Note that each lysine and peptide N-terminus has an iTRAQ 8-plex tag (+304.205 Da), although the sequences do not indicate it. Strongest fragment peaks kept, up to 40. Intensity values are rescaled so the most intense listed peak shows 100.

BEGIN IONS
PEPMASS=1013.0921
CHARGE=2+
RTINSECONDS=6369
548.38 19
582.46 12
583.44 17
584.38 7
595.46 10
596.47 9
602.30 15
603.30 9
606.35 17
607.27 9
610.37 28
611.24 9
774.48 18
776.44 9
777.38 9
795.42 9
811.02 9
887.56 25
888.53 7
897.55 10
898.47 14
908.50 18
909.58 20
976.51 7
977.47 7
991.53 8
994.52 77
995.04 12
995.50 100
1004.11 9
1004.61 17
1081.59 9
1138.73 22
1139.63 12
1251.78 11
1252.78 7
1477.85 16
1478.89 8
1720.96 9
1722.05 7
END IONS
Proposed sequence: DQLLLGPTYATPK
Assignment confidence: strong, 90%
Mods: only the fixed ones | Formula: C79[13C]14H153N21[15N]2O26 | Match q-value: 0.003 | Neutral mass: 2024.170 Da | Order not shown by the fragments: D1-L4, P7-K13
Fragment assignments:
887.56: b5
1138.73: y8
548.38: y2 or b2
774.48: b4
1477.85: b11 or y11
1139.63: y8 13C
1251.78: y9
1081.59: y7
1004.11: prec-H2O^2
888.53: b5 13C
1252.78: y9 13C

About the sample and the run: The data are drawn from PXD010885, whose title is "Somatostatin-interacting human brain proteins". Sample: Homo sapiens. Sample details: material: brain frontal lobe extract; clinical group: non-dementia postmortem; extract: streptavidin affinity capture eluate with biotinylated somatostatin peptide baits; mixed baits: SST28, SST14, SST14Δ7–10 control. Protease: trypsin. Which instrument and fragmentation? Orbitrap Fusion ETD and CID. Fragments were measured at unit resolution, so match them within 0.5 m/z.